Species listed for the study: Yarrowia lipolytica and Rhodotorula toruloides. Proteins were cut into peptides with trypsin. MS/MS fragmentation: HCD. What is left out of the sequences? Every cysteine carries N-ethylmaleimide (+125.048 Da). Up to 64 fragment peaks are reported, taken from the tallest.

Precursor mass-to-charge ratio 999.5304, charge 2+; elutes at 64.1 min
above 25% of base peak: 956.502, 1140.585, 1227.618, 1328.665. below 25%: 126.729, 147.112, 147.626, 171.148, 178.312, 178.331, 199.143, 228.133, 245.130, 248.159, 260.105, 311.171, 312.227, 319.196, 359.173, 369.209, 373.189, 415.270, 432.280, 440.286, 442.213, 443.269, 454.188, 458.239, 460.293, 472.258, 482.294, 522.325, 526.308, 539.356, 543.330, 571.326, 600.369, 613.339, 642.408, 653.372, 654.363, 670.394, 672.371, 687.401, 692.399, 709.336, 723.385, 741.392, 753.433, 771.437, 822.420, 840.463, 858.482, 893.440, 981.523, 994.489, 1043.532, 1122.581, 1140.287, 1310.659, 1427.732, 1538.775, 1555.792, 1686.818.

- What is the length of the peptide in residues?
  20 residues.

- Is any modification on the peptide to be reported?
  Nope.

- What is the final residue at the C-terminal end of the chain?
  It is lysine (K).

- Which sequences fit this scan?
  {"VVLMQVTSPSPGDSPALATK": "very strong, 99%"}

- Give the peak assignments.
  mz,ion
147.112,y1+
248.159,y2+
319.196,y3+
432.280,y4+
600.369,y6+
687.401,y7+
956.502,y10+
1043.532,y11+
1140.585,y12+
1227.618,y13+
1328.665,y14+
1427.732,y15+
1555.792,y16+
1686.818,y17+
199.143,b2+
312.227,b3+
443.269,b4+
571.326,b5+
670.394,b6+
771.437,b7+
1310.659,y14-H2O+
1538.775,y16-NH3+
653.372,b6-NH3+
753.433,b7-H2O+
840.463,b8-H2O+
1122.581,b11-NH3+
171.148,a2+
415.270,a4+
543.330,a5+
228.133,QV internal
245.130,LM internal
260.105,MQ internal
359.173,MQV internal
369.209,SPAL internal
373.189,LMQ internal
454.188,PSPGD internal
472.258,VLMQ internal

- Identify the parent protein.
  FGENESH: predicted gene_2.115 protein (FGENESH: predicted gene_2.115, A0A0K3C992, Rhodotorula toruloides), residues 532 to 551; number of other genes with the same peptide: 3.

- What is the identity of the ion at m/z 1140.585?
  Peak at m/z 1140.585, assigned y12+: the last 12 residues (PSPGDSPALATK), charge 1+.

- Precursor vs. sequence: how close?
  Error in ppm: -2.0 (calculated m/z 999.5324).